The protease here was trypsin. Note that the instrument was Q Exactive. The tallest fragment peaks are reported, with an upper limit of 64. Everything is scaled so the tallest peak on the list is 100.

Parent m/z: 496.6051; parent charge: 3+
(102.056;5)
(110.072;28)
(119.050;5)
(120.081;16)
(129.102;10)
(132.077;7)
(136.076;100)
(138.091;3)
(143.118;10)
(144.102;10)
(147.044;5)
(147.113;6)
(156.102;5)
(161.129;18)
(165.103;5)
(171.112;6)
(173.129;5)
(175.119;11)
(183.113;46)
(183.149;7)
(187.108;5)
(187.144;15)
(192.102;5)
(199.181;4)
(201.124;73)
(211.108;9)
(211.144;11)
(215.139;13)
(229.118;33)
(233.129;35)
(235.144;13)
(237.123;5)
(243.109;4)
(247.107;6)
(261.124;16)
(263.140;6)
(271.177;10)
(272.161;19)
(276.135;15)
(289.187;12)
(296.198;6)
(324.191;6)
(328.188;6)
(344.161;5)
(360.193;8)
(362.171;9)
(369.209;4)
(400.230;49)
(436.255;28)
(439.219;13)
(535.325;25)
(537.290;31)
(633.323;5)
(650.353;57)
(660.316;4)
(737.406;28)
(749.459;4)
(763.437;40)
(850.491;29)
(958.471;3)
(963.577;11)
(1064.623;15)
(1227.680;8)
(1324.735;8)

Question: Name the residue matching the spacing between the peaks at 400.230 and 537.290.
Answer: They sit 137.060 apart, and that matches histidine (H) (residue mass 137.059).

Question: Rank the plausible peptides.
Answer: YPYTLLSIHPQR
Match confidence: almost certain

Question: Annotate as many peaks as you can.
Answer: immonium H 110.072, immonium Y 136.076, y1 175.119, a2 233.129, b2 261.124, internal PYT-H2O 344.161, internal PYT 362.171, y6^2+ 369.209, y3 400.230, y4 537.290, y6 737.406, y7 850.491, y8 963.577, y9 1064.623, y10 1227.680, y11 1324.735

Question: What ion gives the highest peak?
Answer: The m/z 136.076 peak is immonium Y, meaning the immonium ion of tyrosine.